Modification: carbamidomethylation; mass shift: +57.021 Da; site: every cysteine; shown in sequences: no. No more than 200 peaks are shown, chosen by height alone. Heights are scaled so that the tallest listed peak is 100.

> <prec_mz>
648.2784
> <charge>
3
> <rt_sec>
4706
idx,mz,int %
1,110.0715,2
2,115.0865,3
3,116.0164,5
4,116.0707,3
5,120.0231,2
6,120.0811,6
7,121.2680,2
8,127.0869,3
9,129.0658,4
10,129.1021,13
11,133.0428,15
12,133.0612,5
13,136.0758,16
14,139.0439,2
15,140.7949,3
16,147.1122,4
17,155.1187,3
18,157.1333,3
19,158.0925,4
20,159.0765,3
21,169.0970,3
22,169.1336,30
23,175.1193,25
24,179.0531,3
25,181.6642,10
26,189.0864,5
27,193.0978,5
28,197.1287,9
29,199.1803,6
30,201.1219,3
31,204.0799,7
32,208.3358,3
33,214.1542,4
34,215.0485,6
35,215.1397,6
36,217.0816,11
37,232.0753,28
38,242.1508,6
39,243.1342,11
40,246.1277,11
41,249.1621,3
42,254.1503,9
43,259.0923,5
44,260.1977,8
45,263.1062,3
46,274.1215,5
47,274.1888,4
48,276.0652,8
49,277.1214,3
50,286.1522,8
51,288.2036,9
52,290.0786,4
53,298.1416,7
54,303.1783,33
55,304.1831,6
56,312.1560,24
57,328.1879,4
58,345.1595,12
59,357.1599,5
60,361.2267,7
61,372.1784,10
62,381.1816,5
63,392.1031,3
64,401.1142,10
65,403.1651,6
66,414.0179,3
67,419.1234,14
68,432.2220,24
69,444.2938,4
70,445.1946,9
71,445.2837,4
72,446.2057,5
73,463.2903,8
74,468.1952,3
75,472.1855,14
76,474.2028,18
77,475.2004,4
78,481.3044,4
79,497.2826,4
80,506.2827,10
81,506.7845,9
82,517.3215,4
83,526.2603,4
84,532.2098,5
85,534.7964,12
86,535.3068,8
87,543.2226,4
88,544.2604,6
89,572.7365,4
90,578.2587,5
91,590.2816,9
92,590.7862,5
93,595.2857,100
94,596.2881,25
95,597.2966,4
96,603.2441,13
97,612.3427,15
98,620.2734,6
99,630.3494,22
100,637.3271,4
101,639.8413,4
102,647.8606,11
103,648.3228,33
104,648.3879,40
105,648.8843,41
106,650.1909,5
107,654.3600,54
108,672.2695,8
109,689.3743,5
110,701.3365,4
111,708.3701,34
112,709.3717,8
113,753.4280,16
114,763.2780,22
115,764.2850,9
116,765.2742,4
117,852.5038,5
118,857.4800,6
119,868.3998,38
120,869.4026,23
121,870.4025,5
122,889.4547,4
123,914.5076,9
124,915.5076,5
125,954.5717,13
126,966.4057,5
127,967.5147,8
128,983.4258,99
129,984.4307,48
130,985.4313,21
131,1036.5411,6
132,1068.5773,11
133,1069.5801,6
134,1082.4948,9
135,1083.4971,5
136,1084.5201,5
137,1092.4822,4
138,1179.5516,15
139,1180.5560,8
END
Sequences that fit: {"ACIEECPVDCIYEGAR via the M+1 peak": 0.90}
Chemical formula: C79H124N22O29S3 | Monoisotopic mass: 1940.8067 Da | Matched intensity: 58% | Backbone bonds with an ion: 13 of 15 | Order taken from the database: A1-C2, G14-A15
Ion assignments:
mz,ion
129.0658,int(GA)
133.0428,imm C(cam)
136.0758,imm Y
158.0925,y1-NH3
169.1336,int(PV-CO)
175.1193,y1
197.1287,int(PV)
204.0799,a2
215.1397,int(IE-CO)
232.0753,b2
243.1342,int(IE)
246.1277,int(CI-CO)
259.0923,int(EE)
274.1215,int(CI)
276.0652,int(DC)
286.1522,y3-NH3
290.0786,int(EC)
303.1783,y3
304.1831,y3 isotope
312.1560,int(PVD)
345.1595,b3
357.1599,int(CPV)
372.1784,int(IEE)
401.1142,int(EEC-H2O)
403.1651,int(CIE)
419.1234,int(EEC)
432.2220,y4
446.2057,a4
472.1855,int(CPVD)
474.2028,b4
532.2098,int(CIEE)
578.2587,y5-NH3
590.2816,y10^2+
590.7862,y10^2+ isotope
595.2857,y5
596.2881,y5 isotope
597.2966,y5 2nd isotope
603.2441,b5
708.3701,y6
709.3717,y6 isotope
763.2780,b6
764.2850,b6 isotope
868.3998,y7
869.4026,y7 isotope
870.4025,y7 2nd isotope
966.4057,y8-NH3
983.4258,y8
984.4307,y8 isotope
985.4313,y8 2nd isotope
1082.4948,y9
1083.4971,y9 isotope
1179.5516,y10
1180.5560,y10 isotope
Probable co-eluting peptide: SELDVVPPGDLR, 2+, precursor 648.84. Ions: b2 217.0816, y2 288.2036, b4 445.1946, b5 544.2604, y6 654.3600, y7 753.4280

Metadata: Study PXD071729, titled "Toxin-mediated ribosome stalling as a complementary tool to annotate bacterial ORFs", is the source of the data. organism=Mycobacterium tuberculosis H37Rv. Digest: trypsin. The spectra were recorded on Orbitrap Eclipse.